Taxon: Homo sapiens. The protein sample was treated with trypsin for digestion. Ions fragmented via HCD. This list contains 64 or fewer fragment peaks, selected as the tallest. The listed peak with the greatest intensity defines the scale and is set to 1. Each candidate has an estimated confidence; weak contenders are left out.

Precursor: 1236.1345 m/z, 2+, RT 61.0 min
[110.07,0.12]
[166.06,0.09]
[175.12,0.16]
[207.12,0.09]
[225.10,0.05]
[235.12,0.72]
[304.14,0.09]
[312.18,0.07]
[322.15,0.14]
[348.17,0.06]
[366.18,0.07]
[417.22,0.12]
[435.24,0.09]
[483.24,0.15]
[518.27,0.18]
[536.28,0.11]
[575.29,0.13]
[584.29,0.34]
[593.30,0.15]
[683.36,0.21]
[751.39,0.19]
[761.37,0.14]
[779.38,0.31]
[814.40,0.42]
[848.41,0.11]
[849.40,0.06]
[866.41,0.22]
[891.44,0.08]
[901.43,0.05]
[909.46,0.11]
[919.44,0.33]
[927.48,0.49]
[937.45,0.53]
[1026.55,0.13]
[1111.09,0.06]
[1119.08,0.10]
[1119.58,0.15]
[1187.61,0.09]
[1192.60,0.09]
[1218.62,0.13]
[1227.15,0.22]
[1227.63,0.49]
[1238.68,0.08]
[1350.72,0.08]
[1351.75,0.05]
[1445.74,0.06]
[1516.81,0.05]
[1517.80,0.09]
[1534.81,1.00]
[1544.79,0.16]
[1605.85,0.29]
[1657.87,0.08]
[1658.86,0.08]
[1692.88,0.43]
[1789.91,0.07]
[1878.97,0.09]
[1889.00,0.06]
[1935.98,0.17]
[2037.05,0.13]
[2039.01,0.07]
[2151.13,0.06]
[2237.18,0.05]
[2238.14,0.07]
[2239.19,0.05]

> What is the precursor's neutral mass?
First m/z − 1.00728, then × 2: 2470.254 Da.

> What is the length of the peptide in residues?
A total of 23 residues.

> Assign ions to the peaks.
immonium H at 110.07, y1 at 175.12, a2 at 207.12, int. HS at 225.10, b2 at 235.12, b3-H2O at 304.14, y2 at 312.18, b3 at 322.15, b4-H2O at 417.22, b4 at 435.24, y4 at 483.24, b5-H2O at 518.27, b5 at 536.28, b6-H2O at 575.29, y5 at 584.29, b6 at 593.30, y6 at 683.36, a7 at 751.39, b7-H2O at 761.37, b7 at 779.38, y7 at 814.40, b8-H2O at 848.41, b8 at 866.41, a9 at 909.46, b9-H2O at 919.44, y8 at 927.48, b9 at 937.45, y9 at 1026.55, y21++ at 1119.08, y21++ 13C at 1119.58, y22++ at 1187.61, precursor-NH3++ at 1227.63, y12 at 1350.72, y14-H2O at 1516.81, y14-NH3 at 1517.80, y14 at 1534.81, b15 at 1544.79, y15 at 1605.85, b16 at 1657.87, y16 at 1692.88, y17 at 1878.97, y18 at 1935.98, y19 at 2037.05

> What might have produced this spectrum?
  PHSLTGWSAPSNPLVIMVTGNHR - 0.99

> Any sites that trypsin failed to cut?
The peptide contains none.

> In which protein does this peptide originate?
Killer cell immunoglobulin-like receptor 3DL2 (KIR3DL2, P43630), residues 100 to 122.